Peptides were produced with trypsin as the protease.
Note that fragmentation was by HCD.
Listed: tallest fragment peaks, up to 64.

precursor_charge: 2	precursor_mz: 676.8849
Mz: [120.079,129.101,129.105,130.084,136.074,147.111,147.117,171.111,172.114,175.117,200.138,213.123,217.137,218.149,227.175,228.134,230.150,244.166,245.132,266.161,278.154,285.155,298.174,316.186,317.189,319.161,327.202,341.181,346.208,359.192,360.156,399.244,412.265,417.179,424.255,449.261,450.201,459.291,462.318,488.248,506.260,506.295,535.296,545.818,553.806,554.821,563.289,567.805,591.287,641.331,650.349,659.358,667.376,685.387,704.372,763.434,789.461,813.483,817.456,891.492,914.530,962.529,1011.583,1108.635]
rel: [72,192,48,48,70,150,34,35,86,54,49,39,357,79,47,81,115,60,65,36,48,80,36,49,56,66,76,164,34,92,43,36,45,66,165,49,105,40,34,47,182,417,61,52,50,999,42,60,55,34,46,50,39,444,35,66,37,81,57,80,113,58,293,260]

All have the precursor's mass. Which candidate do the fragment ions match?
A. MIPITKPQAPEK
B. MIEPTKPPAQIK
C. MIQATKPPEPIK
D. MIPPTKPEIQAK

D = MIPPTKPEIQAK. Tally of matched b and y ions: 6 for A, 6 for B, 4 for C and 12 for D.

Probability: 99%
Peak assignments: y10^2 (554.821) | y6 (685.387) | y9^2 (506.295) | a2 (217.137) | y9 (1011.583) | y10 (1108.635) | y1-H2O (129.101) | int(PPTK) (424.255) | y1 (147.111) | int(TK) (230.150) | y8 (914.530) | y7 (813.483) | y2 (218.149) | int(PTK) (327.202) | b2 (245.132) | y10-H2O^2 (545.818) | y2-H2O (200.138) | y1-NH3 (130.084) | int(PPTKPE) (650.349) | y4 (459.291) | y6-H2O (667.376) | y3 (346.208)